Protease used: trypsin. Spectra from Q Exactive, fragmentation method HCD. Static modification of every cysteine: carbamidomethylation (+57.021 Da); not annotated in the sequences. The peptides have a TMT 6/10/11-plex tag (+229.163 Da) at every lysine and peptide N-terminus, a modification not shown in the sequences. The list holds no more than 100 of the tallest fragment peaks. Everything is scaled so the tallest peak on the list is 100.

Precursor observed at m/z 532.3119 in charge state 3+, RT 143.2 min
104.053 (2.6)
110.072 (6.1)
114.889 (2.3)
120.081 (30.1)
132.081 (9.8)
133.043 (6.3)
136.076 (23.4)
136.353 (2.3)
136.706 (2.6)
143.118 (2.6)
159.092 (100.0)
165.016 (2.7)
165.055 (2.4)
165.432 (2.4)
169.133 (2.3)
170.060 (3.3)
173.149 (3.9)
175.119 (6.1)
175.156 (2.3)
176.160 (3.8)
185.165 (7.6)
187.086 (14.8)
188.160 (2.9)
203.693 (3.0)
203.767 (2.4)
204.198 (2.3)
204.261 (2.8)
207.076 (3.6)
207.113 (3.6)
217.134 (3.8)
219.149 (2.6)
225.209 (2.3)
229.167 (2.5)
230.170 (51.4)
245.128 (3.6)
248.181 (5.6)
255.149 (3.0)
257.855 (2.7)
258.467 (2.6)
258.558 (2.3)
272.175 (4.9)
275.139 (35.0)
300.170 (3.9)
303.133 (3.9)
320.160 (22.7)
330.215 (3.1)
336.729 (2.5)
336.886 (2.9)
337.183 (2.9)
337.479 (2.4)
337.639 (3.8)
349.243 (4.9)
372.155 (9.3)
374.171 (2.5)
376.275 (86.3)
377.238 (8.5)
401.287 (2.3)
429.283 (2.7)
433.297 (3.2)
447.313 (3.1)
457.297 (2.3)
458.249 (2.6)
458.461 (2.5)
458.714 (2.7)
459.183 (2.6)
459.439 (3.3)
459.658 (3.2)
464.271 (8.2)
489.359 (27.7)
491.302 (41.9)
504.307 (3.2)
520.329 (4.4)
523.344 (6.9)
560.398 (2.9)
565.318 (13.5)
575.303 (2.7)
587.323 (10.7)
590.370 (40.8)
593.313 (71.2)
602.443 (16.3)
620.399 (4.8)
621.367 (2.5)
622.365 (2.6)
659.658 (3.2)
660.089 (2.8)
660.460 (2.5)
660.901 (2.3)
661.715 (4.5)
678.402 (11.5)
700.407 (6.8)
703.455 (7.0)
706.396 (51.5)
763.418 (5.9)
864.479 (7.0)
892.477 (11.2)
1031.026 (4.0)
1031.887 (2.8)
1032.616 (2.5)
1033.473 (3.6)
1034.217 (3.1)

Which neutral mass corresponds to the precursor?
The neutral mass is 1593.914 Da, from (m/z − 1.00728) × 3.

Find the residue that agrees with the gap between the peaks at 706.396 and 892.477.
A gap of 186.081 fits tryptophan (W), residue mass 186.079.

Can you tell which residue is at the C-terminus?
Lysine (K)

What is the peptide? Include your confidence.
FSELWIVDK (99%)

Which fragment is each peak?
F immonium (120.081), W immonium (159.092), intact tag (230.170), int LW-CO (272.175), int LW (300.170), a1 (349.243), y1 (376.275), b1 (377.238), b2 (464.271), y2 (491.302), a3 (565.318), b3-H2O (575.303), y3 (590.370), b3 (593.313), a4 (678.402), y4 (703.455), b4 (706.396), a5 (864.479), b5 (892.477)

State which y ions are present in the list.
y1, y2, y3 and y4.

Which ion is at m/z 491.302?
m/z 491.302 = y2; the last 2 residues (DK), charge 1+.

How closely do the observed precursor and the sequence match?
A theoretical m/z of 532.3130 puts the error at -2.1 ppm.